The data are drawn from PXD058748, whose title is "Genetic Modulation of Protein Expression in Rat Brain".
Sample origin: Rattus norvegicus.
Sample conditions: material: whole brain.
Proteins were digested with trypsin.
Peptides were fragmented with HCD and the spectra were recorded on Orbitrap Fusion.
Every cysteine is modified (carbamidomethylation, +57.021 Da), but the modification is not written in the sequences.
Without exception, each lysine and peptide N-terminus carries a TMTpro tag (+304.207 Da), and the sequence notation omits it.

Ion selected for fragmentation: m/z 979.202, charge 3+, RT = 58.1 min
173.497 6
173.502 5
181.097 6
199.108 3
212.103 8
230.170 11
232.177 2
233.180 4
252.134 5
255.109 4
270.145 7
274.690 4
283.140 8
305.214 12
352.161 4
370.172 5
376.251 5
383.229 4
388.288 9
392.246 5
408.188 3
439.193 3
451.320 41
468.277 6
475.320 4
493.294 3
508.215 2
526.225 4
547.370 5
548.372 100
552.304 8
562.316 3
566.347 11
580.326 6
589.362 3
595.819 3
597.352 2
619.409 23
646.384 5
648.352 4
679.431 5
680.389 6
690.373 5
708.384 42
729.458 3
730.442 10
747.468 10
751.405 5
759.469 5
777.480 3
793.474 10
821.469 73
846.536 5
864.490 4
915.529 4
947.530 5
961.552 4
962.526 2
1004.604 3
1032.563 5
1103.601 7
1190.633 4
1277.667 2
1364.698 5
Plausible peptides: {"STSQIPNASSSPTALANGTVQAPK": "99%"}
PTMs: only the fixed ones | Molecular formula: C113[13C]14H213N31[15N]4O43 | Intensity explained: 75% | Source protein: 1-acylglycerol-3-phosphate O-acyltransferase 7 (Lysophosphatidic acid acyltransferase, eta) (Predicted) (Lpcat4, A6HP43) | Measured neutral mass: 2934.584 Da
Assigned peaks: 181.097 [PT-H2O internal]; 199.108 [PT internal]; 212.103 [PN internal]; 252.134 [PTA-H2O internal]; 270.145 [PTA internal]; 274.690 [y2++]; 283.140 [PNA internal]; 305.214 [tag ion]; 370.172 [PNAS internal]; 383.229 [PTAL internal]; 392.246 [b1+]; 451.320 [y1+]; 493.294 [b2+]; 548.372 [y2+]; 562.316 [b3-H2O+]; 580.326 [b3+]; 619.409 [y3+]; 680.389 [a4+]; 690.373 [b4-H2O+]; 708.384 [b4+]; 729.458 [y4-H2O+]; 730.442 [y4-NH3+]; 747.468 [y4+]; 793.474 [a5+]; 821.469 [b5+]; 846.536 [y5+]; 864.490 [y15-H2O++]; 1004.604 [y7+]; 1032.563 [b7+]; 1103.601 [b8+]; 1190.633 [b9+]; 1277.667 [b10+]; 1364.698 [b11+]